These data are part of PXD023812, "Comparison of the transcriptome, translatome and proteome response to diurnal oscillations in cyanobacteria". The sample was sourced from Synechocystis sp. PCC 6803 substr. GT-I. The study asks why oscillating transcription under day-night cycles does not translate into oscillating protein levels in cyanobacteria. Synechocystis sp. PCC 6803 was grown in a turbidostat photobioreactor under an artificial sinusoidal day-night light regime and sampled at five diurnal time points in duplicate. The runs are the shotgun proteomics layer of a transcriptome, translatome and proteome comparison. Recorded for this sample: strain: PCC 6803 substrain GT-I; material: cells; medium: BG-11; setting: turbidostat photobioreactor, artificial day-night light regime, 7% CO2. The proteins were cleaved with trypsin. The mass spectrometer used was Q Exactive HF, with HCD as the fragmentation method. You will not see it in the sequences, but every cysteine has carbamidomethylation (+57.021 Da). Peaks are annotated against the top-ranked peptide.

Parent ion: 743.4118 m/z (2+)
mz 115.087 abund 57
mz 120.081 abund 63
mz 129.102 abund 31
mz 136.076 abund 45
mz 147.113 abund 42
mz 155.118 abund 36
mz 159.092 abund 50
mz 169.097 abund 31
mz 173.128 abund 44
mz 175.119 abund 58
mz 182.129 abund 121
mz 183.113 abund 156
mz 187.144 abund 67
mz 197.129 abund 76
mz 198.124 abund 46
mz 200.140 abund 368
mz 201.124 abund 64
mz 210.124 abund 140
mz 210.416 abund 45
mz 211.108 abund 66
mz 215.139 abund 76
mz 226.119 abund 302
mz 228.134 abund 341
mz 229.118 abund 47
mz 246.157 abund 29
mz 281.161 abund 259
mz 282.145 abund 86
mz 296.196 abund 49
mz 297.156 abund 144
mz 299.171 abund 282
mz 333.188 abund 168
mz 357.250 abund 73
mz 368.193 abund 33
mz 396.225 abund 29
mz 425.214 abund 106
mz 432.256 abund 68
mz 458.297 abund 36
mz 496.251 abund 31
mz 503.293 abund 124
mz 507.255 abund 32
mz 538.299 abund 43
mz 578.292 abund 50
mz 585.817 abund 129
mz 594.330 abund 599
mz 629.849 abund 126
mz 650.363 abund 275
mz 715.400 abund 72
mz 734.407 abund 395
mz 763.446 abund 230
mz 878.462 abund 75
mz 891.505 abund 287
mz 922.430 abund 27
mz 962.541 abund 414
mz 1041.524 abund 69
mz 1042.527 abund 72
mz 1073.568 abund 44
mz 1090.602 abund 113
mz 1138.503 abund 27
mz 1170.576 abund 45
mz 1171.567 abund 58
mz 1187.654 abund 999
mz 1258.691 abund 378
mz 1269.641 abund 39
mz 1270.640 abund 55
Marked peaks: y1 +R at 175.12 | y2 +A at 246.16 | y3 +S at 333.19 | y4 +V at 432.26 | y5 +A at 503.29 | y6 +F at 650.36 | y7 +I at 763.45 | y8 +Q at 891.51 | y9 +A at 962.54 | y10 +Q at 1090.60 | y11 +P at 1187.65 | y11^2 at 594.33 | y12 +A at 1258.69 | y12^2 at 629.85 | b2 +QV at 228.13 | b3 +A at 299.17 | b4 +P at 396.23 | y10-NH3 at 1073.57 | y11-NH3^2 at 585.82 | b2-H2O at 210.12 | b2-NH3 at 211.11 | b3-H2O at 281.16 | b3-NH3 at 282.15 | b5-NH3 at 507.26 | b6-NH3 at 578.29 | a2 at 200.14 | precursor-H2O^2 at 734.41 | internal AP at 169.10 | internal PQ-CO at 198.12 | internal PQ at 226.12 | internal APQ at 297.16 | internal APQA at 368.19 | internal PQAQ at 425.21 | internal PQAQI at 538.30 | immonium F at 120.08
Likeliest peptide: QVAPQAQIFAVSAR - confident, 99%
Mods: none; Elemental formula: C66H108N20O19; Calculated monoisotopic mass: 1484.8100 Da; Precursor mass error: -0.6 ppm; Intensity explained: 80%; Cleavages seen: 12 of 13; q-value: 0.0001; Protein match: Hydrogenase maturation factor HypB (hypB, P74218); Position in protein: 243-256; Protein's organism: Synechocystis sp.; Precursor neutral mass: 1484.809 Da; Order not fixed by the main ion series: Q1-V2
Probably co-isolated: ITVEYYGAETPLK (2+), giving y1 at 147.11 | b2 at 215.14 | y3 at 357.25 | y4 at 458.30 | y7 at 715.40 | y8 at 878.46 | y9 at 1041.52 | y11 at 1269.64